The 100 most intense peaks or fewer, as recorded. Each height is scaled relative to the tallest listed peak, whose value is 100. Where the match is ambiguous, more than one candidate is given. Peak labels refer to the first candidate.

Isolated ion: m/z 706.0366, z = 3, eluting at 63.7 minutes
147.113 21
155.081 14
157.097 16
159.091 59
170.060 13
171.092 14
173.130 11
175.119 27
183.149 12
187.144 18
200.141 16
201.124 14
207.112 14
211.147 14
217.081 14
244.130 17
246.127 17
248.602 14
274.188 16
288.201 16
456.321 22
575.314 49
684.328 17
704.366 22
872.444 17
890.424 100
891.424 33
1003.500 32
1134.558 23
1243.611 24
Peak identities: 175.12 -> y1, 288.20 -> y2, 575.31 -> y5, 704.37 -> y6, 890.42 -> y8, 1003.50 -> y9, 1134.56 -> y10, 157.10 -> b2, 244.13 -> y4-NH3 2+, 217.08 -> internal SE, 891.42 -> y8 M+1
Suggested sequence: VGNIEIKDLMIGEEASELR [90%]
Modifications: none
Monoisotopic mass: 2115.0882 Da
Bond coverage: 8 of 18
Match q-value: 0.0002
Protein's organism: Elysia crispata
Measured neutral mass: 2115.088 Da

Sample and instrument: Sample organism: Elysia crispata. Sample details: material: mucus; time: adult. The digestion used trypsin. Spectra were recorded on Q Exactive using HCD fragmentation.